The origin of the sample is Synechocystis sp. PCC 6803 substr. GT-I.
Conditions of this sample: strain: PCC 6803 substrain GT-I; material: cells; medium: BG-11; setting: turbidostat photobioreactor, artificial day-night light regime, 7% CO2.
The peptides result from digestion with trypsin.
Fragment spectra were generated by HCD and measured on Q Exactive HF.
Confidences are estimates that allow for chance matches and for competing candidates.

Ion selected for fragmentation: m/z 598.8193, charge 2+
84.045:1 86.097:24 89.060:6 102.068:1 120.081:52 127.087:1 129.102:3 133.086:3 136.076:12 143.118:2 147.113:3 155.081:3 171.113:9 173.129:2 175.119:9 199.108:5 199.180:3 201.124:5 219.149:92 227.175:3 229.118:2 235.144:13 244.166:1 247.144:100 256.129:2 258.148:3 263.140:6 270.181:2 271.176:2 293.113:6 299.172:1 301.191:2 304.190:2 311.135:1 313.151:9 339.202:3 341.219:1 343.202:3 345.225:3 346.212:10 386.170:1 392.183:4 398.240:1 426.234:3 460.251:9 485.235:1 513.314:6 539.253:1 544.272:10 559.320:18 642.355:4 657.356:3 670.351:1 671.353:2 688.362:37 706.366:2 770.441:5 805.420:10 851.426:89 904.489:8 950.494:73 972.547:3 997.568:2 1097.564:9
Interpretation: VFVYEVS(fo)GLR [0.90]
PTMs: formylation on S7
Bonds covered: 8 of 9
Organism: Synechocystis sp.
Observed mass: 1195.624 Da
Peak labels: 247.144 b2; 219.149 a2; 851.426 y7; 950.494 y8; 120.081 immonium F; 688.362 y6; 86.097 immonium L/I; 559.320 y5; 235.144 int. VY-CO; 136.076 immonium Y; 346.212 b3; 175.119 y1; 1097.564 y9; 171.113 int. GL; 460.251 y4; 263.140 int. VY; 293.113 int. YE; 201.124 int. EV-CO; 392.183 int. VYE; 345.225 y3; 271.176 y2-NH3; 229.118 int. EV; 143.118 int. GL-CO; 84.045 immonium E-H2O; 539.253 int. FVYE; 670.351 y6-H2O